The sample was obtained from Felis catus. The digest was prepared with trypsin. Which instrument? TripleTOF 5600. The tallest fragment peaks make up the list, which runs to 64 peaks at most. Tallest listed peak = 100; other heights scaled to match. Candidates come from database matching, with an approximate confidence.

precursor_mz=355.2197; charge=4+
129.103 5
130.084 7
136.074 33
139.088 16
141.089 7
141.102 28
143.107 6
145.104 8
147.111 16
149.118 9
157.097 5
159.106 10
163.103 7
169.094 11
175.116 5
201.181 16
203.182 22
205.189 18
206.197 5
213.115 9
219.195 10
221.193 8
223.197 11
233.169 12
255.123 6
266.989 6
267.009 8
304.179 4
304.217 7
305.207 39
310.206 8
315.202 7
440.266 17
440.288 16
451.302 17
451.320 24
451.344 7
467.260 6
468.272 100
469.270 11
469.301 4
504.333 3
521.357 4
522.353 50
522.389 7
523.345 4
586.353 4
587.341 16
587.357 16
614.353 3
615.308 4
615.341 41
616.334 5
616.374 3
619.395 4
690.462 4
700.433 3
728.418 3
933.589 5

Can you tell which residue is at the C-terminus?
Lysine, K.

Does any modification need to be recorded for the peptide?
Yes, report an iTRAQ 8-plex tag on the N-terminus and an iTRAQ 8-plex tag on K7.

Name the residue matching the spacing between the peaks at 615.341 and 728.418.
The residue matching the gap of 113.077 is leucine or isoleucine (L/I), residue mass 113.084.

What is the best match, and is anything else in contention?
[+304.2054]-YFIAPAK[+304.2054]
Estimated probability: 99%
Other possibilities: n/a

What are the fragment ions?
468.27: b1; 522.35: y2; 615.34: b2; 136.07: immonium Y; 451.32: y1; 310.21: y3++; 728.42: b3; 700.43: a3

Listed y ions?
y1, y2 and y3.